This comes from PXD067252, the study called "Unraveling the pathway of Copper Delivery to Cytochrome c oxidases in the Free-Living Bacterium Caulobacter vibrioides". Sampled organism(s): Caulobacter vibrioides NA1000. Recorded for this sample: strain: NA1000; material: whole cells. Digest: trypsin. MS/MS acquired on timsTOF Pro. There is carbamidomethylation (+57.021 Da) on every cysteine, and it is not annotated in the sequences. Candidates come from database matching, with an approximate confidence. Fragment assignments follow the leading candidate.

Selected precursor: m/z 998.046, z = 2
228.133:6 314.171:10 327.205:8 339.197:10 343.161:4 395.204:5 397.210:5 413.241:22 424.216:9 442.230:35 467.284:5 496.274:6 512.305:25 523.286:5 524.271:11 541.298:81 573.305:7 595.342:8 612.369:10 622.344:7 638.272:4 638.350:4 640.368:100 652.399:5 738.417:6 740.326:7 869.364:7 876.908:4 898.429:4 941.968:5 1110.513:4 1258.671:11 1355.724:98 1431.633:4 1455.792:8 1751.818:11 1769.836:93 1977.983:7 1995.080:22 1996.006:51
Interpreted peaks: 640.368 [b6]; 1355.724 [y13]; 541.298 [b5]; 442.230 [b4]; 1995.080 [precursor]; 413.241 [VDVV internal]; 1258.671 [y12]; 524.271 [b5-NH3]; 314.171 [VDV internal]; 612.369 [a6]; 424.216 [b4-H2O]; 327.205 [b3]; 228.133 [b2]; 523.286 [b5-H2O]; 343.161 [QVD internal]
What it could be:
1. VQVDVVPPPGFSSDLPTLK (prob. 0.90)
Modifications: none | Molecular formula: C92H147N21O28 | Calculated monoisotopic mass: 1994.0724 Da | Share of listed intensity explained: 59% | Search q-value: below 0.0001 | Residues the ladder does not order: V1-Q2, P8-K19
Apparently also in the isolation window: LLPLQSFSLQETEDGYR (2+), giving 395.204 [y3]; 740.326 [y6]; 869.364 [y7]; 1110.513 [y9]; 1431.633 [y12]; 1769.836 [y15]